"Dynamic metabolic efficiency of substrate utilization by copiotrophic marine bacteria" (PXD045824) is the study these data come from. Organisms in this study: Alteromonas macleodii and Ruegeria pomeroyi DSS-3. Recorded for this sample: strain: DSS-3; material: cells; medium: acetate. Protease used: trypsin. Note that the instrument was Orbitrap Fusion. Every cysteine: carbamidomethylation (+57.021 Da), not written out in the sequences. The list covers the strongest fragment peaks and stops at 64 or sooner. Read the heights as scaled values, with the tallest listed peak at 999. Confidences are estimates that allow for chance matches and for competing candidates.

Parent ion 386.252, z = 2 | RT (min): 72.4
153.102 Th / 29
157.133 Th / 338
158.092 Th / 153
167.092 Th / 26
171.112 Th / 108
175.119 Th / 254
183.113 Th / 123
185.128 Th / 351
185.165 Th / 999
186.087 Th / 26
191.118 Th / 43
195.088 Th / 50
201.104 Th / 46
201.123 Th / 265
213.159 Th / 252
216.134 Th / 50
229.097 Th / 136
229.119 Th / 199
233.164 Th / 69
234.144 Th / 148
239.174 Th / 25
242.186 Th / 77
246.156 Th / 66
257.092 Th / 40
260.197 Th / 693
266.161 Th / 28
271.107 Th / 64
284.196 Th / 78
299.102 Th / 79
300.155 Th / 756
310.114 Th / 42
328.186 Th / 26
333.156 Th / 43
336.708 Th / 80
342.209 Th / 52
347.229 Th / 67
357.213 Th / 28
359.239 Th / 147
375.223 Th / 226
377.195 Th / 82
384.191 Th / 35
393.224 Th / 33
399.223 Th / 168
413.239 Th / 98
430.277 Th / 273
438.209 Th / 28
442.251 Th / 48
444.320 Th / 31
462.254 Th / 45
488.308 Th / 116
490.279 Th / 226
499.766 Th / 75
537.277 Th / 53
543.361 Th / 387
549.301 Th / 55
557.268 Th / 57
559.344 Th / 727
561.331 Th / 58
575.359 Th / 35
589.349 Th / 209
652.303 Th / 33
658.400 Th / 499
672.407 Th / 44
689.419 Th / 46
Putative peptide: IVALDLK (more likely than not)
Annotation:
185.17,a2
213.16,b2
242.19,y2-H2O
260.20,y2
284.20,b3
300.16,internal-ALD
357.21,y3-H2O
375.22,y3
399.22,internal-VALD
413.24,internal-ALDL
488.31,y4
559.34,y5
Looks chimeric with: NAFIVDGHKVDISK, 4+, precursor 386.46. Ions: b2 186.09, y2 234.14, b3 333.16, y3 347.23, y4 462.25, y6 689.42